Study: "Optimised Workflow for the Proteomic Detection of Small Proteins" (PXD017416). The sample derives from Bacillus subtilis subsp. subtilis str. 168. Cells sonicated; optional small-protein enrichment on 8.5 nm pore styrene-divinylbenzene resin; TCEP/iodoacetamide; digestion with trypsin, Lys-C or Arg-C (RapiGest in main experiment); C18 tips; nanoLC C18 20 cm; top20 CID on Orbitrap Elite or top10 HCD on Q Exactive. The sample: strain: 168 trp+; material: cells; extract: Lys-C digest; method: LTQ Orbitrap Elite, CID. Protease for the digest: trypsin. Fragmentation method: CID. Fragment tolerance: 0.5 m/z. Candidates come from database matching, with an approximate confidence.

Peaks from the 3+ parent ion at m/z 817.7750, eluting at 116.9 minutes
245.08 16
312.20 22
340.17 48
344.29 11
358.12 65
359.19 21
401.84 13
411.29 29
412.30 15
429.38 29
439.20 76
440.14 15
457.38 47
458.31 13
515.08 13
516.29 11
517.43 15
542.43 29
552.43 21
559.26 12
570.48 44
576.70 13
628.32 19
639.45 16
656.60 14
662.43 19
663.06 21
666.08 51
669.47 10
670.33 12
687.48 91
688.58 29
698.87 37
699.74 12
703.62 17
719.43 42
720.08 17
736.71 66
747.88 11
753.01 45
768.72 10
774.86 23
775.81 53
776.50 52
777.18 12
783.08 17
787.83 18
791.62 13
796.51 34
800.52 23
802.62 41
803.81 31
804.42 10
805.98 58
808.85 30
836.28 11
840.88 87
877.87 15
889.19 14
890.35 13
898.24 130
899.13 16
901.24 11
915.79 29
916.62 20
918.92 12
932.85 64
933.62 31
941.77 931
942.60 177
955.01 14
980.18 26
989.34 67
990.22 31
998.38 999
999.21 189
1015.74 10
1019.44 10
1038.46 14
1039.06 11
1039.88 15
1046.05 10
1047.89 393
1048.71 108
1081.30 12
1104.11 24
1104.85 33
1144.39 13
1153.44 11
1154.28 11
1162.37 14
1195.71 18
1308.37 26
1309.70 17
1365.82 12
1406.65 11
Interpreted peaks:
* 998.38 = y18^2+
* 941.77 = y17^2+
* 1047.89 = y19^2+
* 898.24 = y16^2+
* 687.48 = y6
* 840.88 = y15^2+
* 989.34 = y18-H2O^2+
* 736.71 = y20^3+
* 358.12 = b3
* 340.17 = b3-H2O
* 457.38 = b4
* 570.48 = b5
* 719.43 = y13^2+
* 802.62 = y7
* 429.38 = a4
* 542.43 = a5
* 688.58 = y6 13C
* 915.79 = y8
* 1104.11 = y20^2+
* 359.19 = b3 13C
* 552.43 = b5-H2O
* 916.62 = y8 13C
* 458.31 = b4 13C
Peptide call: EDIVISDELNHASIIDGIRLTK, very high
PTMs: none | Molecular formula: C106H179N29O37 | Precursor mass error: +0.6 ppm | Bonds covered: 10 of 21 | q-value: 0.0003 | Source protein: 8-amino-7-oxononanoate synthase 1 (kbl, O31777) | Order taken from the database: E1-D2, E8-L9, N10-I14, G17-K22